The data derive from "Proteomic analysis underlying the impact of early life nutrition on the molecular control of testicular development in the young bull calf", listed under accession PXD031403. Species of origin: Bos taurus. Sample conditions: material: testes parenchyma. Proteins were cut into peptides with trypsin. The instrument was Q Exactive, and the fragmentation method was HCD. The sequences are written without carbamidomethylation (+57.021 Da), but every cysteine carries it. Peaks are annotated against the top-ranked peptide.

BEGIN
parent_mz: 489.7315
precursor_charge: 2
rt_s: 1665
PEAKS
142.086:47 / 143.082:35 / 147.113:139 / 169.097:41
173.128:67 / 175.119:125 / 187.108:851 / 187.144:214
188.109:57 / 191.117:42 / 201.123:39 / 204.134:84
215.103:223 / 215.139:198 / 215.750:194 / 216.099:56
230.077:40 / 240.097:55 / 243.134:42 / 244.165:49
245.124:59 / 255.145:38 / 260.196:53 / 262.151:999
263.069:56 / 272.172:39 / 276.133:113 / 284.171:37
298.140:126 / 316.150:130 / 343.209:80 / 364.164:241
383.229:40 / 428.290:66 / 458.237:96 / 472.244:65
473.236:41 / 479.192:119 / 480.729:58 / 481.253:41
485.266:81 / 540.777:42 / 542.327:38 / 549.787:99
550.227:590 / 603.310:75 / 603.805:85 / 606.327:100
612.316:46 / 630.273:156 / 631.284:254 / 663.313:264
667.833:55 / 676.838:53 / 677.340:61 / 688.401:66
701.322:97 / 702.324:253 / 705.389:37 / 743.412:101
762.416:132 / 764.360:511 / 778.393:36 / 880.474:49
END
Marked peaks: a(2) (187.11), y(5) (550.23), y(7) (764.36), y(6) (663.31), y(3) (364.16), b(2) (215.10), int(TI-CO) (187.14), int(TI) (215.14), y(1) (147.11), b(3) (316.15), b(3)-H2O (298.14), y(4) (479.19), y(2) (204.13), int(VT-CO) (173.13), parent-H2O²⁺ (480.73), a(2) isotope (188.11), y(4)²⁺ (240.10), int(VT) (201.12)
Peptide call: DVTIADCGK
Confidence: 0.99
Mods: only the fixed ones; Elemental formula: C39H67N11O16S; Theoretical neutral mass: 977.4488 Da; Mass error: -0.4 ppm; Explained intensity: 47%